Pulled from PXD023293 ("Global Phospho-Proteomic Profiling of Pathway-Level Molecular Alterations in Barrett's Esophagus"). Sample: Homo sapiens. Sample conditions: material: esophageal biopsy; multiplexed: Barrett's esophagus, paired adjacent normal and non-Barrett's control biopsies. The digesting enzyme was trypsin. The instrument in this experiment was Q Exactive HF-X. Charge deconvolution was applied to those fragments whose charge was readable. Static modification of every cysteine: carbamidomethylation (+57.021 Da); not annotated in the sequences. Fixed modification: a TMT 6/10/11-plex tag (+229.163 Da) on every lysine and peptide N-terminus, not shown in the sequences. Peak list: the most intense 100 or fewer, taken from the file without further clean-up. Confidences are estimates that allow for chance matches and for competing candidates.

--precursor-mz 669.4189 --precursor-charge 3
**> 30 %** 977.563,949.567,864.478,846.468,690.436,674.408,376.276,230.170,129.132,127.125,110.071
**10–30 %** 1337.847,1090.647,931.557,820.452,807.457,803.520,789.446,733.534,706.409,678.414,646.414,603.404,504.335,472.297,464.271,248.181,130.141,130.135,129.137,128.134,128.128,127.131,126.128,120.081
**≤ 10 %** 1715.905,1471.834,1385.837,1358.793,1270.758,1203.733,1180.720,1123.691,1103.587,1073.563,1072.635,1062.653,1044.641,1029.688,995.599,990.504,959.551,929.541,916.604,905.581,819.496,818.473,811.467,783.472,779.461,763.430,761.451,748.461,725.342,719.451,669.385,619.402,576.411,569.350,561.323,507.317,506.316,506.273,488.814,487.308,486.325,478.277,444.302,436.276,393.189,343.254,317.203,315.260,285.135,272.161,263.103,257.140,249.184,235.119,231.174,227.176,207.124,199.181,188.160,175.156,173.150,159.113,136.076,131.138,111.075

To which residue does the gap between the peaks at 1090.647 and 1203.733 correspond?
The observed gap, 113.086, agrees with the residue mass of leucine or isoleucine (L/I), 113.084.

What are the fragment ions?
y1 376.276
y2 504.335
y3 603.404
y4 690.436
y5 803.520
y6 916.604
y7 1029.688
y11^2 719.451
b1 343.254
b2 472.297
b3 569.350
b4 706.409
b5 807.457
b6 864.478
b7 977.563
b8 1090.647
b9 1203.733
y2-H2O 486.325
y2-NH3 487.308
b5-H2O 789.446
b6-H2O 846.468
b7-H2O 959.551
b8-H2O 1072.635
b11-H2O 1385.837
a1 315.260
a2 444.302
a4 678.414
a5 779.461
a7 949.567
a8 1062.653
int(LL-CO) 199.181
int(PH-CO) 207.124
int(LL) 227.176
int(PH) 235.119
int(TGL) 272.161
int(PHTG) 393.189
int(PHTGL) 506.273
H immonium 110.071
whole tag 230.170
tag reporter 126.128
tag reporter 127.125
tag reporter 127.131
tag reporter 128.128
tag reporter 128.134
tag reporter 129.132
tag reporter 129.137
tag reporter 130.135
tag reporter 130.141
tag reporter 131.138
H immonium 13C 111.075
whole tag 13C 231.174

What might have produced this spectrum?
  IEPHTGLLLLSVQK | secure, 99%

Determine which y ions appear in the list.
y1, y2, y3, y4, y5, y6, y7 and y11.

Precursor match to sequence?
Expected m/z 669.4187; deviation +0.4 ppm.

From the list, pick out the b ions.
b1, b2, b3, b4, b5, b6, b7, b8 and b9.